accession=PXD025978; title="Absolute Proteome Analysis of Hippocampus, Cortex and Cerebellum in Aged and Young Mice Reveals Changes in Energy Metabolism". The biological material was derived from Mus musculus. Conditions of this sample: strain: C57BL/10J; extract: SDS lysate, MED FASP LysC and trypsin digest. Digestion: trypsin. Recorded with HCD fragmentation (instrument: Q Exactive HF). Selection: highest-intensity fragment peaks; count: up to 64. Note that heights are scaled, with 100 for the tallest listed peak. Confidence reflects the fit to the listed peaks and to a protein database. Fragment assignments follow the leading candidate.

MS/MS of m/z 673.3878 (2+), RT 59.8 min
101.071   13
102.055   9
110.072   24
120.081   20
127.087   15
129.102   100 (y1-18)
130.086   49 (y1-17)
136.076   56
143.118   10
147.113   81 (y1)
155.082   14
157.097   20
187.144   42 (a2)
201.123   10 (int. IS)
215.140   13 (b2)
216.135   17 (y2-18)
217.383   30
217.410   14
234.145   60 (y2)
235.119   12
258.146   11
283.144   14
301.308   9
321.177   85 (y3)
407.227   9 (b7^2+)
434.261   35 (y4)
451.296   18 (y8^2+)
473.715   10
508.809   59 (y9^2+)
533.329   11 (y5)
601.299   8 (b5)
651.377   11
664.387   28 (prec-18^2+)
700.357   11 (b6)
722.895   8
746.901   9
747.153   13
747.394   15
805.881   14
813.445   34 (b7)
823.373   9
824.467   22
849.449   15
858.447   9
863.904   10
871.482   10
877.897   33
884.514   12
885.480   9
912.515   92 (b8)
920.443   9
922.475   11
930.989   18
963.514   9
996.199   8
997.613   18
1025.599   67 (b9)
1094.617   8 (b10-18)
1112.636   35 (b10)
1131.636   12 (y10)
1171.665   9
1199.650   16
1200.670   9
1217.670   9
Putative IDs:
1. TLDDRVLVISSK (99%)
Calculated monoisotopic mass: 1344.7613 Da
Precursor mass error: -0.2 ppm
Bonds covered: 10 of 11
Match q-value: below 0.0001
From protein: DnaJ homolog subfamily A member 4 (Dnaja4, Q9JMC3)
Protein positions: 280-291
Species: Mus musculus
Measured neutral mass: 1344.761 Da
Order not fixed by the main ion series: T1-L2